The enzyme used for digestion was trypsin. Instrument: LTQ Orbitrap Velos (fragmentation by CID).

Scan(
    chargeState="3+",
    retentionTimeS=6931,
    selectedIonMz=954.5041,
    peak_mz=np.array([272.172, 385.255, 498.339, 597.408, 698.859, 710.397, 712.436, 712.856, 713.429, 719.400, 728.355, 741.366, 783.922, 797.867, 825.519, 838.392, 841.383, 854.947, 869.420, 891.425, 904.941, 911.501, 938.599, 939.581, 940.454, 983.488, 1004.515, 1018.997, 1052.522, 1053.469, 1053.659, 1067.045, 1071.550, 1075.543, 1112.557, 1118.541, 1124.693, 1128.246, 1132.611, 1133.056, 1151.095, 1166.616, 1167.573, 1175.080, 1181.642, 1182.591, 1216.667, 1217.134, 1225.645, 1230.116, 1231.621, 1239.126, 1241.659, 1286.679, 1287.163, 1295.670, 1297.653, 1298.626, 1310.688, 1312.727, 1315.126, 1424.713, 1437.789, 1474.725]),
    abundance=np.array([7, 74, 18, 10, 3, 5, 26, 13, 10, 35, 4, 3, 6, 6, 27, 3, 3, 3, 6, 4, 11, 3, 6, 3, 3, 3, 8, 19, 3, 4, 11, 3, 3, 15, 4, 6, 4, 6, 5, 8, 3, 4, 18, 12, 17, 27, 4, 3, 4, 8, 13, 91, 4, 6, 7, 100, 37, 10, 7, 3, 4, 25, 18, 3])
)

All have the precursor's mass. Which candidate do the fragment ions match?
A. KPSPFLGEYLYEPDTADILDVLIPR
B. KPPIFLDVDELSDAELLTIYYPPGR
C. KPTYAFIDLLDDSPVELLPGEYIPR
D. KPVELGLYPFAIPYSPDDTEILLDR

KPSPFLGEYLYEPDTADILDVLIPR, candidate A. Tally of matched b and y ions: 21 for A, 0 for B, 5 for C and 2 for D.

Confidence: almost certain
Peak assignments:
272.172	y2
385.255	y3
498.339	y4
597.408	y5
712.436	y6
712.856	b12 2+
719.400	y13 2+
783.922	y14 2+
825.519	y7
869.420	b15 2+
904.941	b16 2+
938.599	y8
1018.997	b18 2+
1075.543	b19 2+
1132.611	b10
1133.056	b20 2+
1182.591	b21 2+
1230.116	b22-H2O 2+
1239.126	b22 2+
1286.679	b23-H2O 2+
1287.163	b23-NH3 2+
1295.670	b11
1424.713	b12
1437.789	y13